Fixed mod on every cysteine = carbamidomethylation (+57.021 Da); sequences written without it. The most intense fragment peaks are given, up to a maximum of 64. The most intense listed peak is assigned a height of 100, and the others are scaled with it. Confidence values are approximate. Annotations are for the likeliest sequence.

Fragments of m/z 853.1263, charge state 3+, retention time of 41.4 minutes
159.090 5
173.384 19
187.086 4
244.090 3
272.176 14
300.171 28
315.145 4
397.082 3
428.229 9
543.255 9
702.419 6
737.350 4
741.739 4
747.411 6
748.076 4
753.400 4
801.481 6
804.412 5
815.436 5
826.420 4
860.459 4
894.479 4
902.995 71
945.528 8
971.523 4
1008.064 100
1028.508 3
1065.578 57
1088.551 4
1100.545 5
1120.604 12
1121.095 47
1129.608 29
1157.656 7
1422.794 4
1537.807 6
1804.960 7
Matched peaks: 159.090 Imm-W; 272.176 a2; 300.171 b2; 315.145 int. WQ; 428.229 b3; 543.255 b4; 753.400 b6; 815.436 y22+++; 894.479 y17-NH3++; 902.995 y17++; 945.528 y9; 1008.064 y19++; 1065.578 y20++; 1120.604 y21-H2O++; 1121.095 y21-NH3++; 1129.608 y21++; 1422.794 y13; 1537.807 y14; 1804.960 y17
Candidate: IWQDPIPAVDHQLVSEADIAVLK
Estimated confidence: probable
Modifications: none
Theoretical neutral mass: 2556.3588 Da
From protein: Catalase-peroxidase (katG, A0A0D8FQQ1)
Position in protein: 430-452
Taxon: Ferrimicrobium acidiphilum
Neutral mass: 2556.357 Da
Peptide ends: one end was not made by the enzyme

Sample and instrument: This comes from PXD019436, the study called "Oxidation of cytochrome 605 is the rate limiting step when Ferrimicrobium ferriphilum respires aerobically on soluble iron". The sample was prepared from Ferrimicrobium acidiphilum DSM 19497. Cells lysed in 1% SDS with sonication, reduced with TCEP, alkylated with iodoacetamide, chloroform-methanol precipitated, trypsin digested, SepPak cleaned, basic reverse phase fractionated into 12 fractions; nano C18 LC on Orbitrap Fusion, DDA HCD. Proteins were subjected to digestion with trypsin. MS instrument: Orbitrap Fusion | fragmentation: HCD.